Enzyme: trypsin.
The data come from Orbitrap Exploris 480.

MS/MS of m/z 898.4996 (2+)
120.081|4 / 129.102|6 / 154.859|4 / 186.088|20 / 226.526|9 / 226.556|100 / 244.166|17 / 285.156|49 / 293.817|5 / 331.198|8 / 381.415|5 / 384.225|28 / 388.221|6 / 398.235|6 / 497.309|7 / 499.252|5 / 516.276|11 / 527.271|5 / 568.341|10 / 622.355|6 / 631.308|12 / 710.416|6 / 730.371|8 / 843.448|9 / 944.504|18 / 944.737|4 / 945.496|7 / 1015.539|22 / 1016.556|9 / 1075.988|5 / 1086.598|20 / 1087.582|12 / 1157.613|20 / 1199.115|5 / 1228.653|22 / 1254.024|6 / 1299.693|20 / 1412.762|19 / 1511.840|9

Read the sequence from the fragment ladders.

A precursor at m/z 898.4996 with charge 2+ means a neutral mass of 1794.985 Da.

The y series is read from the C-terminus and starts from water plus a proton (19.018):
y2 244.166: +225.148 = possibly K + P
y3 331.198: +87.032 = S
y4 388.221: +57.023 = G
y5 516.276: +128.055 = Q
y6 631.308: +115.032 = D
y7 730.371: +99.063 = V
y8 843.448: +113.077 = L/I
y9 944.504: +101.056 = T
y10 1015.539: +71.035 = A
y12 1157.613: +142.074 = tentatively A + A
y13 1228.653: +71.040 = A
y14 1299.693: +71.040 = A
y15 1412.762: +113.069 = L/I
y16 1511.840: +99.078 = V
What is left from the last y ion to MH+: 284.15 = possibly Q + R

The b series is read from the N-terminus and starts from a proton (1.007):
b2 186.088: +185.081 = possibly A + N, or G + Q
b3 285.156: +99.068 = V
b4 384.225: +99.069 = V
b5 497.309: +113.084 = L/I
b6 568.341: +71.032 = A
b8 710.416: +142.075 = tentatively A + A

From b 710.416, y 1157.613 and the neutral mass: 71.03 = A
From b 710.416, y 1015.539 and the neutral mass: 71.04 = A

Combined: <185.081>VVLAAAAATLVDQGS<225.148>. These steps give only the mass of each gap. L is written for L/I.

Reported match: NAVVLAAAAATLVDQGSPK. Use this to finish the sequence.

NA weighs 185.080, for the gap of 185.081.
PK weighs 225.148, for the gap of 225.148.
Peptide mass: 1794.984 Da (calculated).

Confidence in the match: 99%
Matched peaks: 129.102 is y1-H2O, 186.088 is b2, 244.166 is y2, 285.156 is b3, 331.198 is y3, 384.225 is b4, 388.221 is y4, 497.309 is b5, 499.252 is y5-NH3, 516.276 is y5, 568.341 is b6, 622.355 is b7-NH3, 631.308 is y6, 710.416 is b8, 730.371 is y7, 843.448 is y8, 944.504 is y9, 1015.539 is y10, 1157.613 is y12, 1228.653 is y13, 1299.693 is y14, 1412.762 is y15, 1511.840 is y16